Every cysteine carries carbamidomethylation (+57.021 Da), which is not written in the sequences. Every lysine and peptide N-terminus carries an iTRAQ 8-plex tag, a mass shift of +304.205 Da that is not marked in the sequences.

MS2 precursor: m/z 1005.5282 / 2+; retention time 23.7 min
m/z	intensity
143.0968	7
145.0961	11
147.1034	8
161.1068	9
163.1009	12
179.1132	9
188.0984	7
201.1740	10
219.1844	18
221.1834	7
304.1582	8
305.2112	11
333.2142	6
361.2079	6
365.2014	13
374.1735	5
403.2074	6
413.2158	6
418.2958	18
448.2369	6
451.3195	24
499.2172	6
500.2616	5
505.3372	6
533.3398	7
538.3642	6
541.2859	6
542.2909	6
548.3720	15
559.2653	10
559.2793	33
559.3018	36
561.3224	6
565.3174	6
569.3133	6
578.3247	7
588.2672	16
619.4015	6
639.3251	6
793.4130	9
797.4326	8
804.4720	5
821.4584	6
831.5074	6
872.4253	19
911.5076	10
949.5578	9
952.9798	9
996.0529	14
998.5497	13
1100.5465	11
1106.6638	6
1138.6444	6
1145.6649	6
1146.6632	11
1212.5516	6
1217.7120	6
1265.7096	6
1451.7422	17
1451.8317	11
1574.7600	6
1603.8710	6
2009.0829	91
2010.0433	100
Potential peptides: {"ISYEIVEPTDPETGR": "90%"}
Modifications: only the fixed ones
Chemical formula: C81[13C]7H140N21[15N]O31
Monoisotopic mass: 2009.0260 Da
Precursor error: +7.9 ppm
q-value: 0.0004
Interpreted peaks: 305.2112 tag ion, 418.2958 b1, 505.3372 b2, 559.2793 y5, 797.4326 b4, 872.4253 y8, 1138.6444 b7, 1451.7422 b10, 1574.7600 y14-H2O

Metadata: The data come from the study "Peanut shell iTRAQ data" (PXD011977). The sample derives from Arachis hypogaea. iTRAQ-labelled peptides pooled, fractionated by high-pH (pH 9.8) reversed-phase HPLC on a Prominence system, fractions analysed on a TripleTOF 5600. The sample: run type: fraction series; material: shell; extract: high-pH reversed-phase peptide fraction; itraq channels: mixed treatment conditions. Digested with trypsin. Measured on TripleTOF 5600.